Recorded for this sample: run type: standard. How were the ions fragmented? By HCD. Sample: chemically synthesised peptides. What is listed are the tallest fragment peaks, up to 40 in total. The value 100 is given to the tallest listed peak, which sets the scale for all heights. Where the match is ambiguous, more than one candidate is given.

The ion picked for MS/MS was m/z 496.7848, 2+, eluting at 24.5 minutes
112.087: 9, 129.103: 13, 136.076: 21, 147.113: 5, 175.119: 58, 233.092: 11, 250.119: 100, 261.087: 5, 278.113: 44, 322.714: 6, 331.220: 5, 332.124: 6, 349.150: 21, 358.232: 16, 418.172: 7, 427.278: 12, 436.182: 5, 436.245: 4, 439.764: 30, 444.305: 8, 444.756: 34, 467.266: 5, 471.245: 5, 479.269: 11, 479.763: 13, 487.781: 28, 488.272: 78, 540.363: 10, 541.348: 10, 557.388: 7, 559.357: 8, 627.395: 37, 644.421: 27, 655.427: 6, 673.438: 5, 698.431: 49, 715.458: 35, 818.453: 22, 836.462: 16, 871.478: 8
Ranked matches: {"NYASIIRR": "99%"}
Mods: none
Calculated mass: 991.5563 Da
Precursor mass error: -1.3 ppm
Intensity explained: 80%
Labelled peaks: [(112.087, "immonium R-NH3"), (136.076, "immonium Y"), (175.119, "y1"), (250.119, "a2"), (261.087, "b2-NH3"), (278.113, "b2"), (322.714, "y5²⁺"), (331.220, "y2"), (332.124, "b3-NH3"), (349.150, "b3"), (358.232, "y6²⁺"), (418.172, "b4-H2O"), (427.278, "y3-NH3"), (436.182, "b4"), (439.764, "y7²⁺"), (444.305, "y3"), (487.781, "precursor-H2O²⁺"), (488.272, "precursor-NH3²⁺"), (540.363, "y4-NH3"), (557.388, "y4"), (627.395, "y5-NH3"), (644.421, "y5"), (698.431, "y6-NH3"), (715.458, "y6"), (818.453, "b7")]